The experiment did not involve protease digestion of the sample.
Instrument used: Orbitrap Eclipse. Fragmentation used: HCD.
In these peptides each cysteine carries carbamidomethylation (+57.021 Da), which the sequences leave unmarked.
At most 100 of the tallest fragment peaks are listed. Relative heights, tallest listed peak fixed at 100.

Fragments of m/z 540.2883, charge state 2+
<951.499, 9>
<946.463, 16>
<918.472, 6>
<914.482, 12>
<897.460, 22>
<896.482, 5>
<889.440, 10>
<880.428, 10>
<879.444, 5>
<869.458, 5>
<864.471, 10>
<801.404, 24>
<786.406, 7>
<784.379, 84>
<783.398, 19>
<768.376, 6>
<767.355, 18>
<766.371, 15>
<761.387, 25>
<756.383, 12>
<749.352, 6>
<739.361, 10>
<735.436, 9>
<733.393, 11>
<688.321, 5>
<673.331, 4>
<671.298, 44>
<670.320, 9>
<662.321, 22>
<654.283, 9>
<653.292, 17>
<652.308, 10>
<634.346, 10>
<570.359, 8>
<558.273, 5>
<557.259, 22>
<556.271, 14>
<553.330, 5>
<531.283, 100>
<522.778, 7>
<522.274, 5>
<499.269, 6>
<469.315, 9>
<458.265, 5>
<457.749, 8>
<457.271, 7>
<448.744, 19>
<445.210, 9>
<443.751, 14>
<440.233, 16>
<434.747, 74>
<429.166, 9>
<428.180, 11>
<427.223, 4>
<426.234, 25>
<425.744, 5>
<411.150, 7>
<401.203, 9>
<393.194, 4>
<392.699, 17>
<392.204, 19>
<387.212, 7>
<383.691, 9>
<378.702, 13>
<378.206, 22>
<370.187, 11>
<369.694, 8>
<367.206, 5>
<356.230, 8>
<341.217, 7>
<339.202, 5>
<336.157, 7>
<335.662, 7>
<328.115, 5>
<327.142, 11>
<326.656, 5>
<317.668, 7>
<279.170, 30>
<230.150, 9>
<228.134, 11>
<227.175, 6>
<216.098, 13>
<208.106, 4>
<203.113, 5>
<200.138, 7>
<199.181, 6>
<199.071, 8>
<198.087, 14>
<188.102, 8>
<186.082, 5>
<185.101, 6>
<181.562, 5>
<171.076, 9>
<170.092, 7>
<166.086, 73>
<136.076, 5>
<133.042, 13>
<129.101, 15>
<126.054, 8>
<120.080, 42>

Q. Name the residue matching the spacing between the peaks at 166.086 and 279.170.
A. The spacing of 113.084 matches leucine or isoleucine (L/I), whose residue mass is 113.084.

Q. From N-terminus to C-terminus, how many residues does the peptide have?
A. Its length is 9 residues.

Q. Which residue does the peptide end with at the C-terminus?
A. Phenylalanine (F).

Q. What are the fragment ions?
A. 166.09 y_1+ +F, 279.17 y_2+ +L, 735.44 y_6+, 864.47 y_7+ +E, 951.50 y_8+ +S, 216.10 b_2+ +QS, 688.32 b_6+, 801.40 b_7+ +L, 401.20 b_7++, 914.48 b_8+ +L, 457.75 b_8++, 198.09 b_2-H2O+, 199.07 b_2-NH3+, 328.12 b_3-NH3+, 428.18 b_4-H2O+, 429.17 b_4-NH3+, 556.27 b_5-H2O+, 557.26 b_5-NH3+, 670.32 b_6-H2O+, 671.30 b_6-NH3+, 335.66 b_6-H2O++, 336.16 b_6-NH3++, 783.40 b_7-H2O+, 784.38 b_7-NH3+, 392.20 b_7-H2O++, 392.70 b_7-NH3++, 896.48 b_8-H2O+, 897.46 b_8-NH3+, 448.74 b_8-H2O++, 188.10 a_2+, 531.28 p-H2O++, 199.18 internal-LL-CO, 200.14 internal-NL-CO, 227.18 internal-LL, 228.13 internal-NL, 230.15 internal-TK, 341.22 internal-NLL, 356.23 internal-KNL, 457.27 internal-TKNL, 120.08 Imm-F

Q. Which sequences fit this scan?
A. QSETKNLLF (confident, 99%)

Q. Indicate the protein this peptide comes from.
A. Lactotransferrin (LTF, P02788), residues 654 to 662.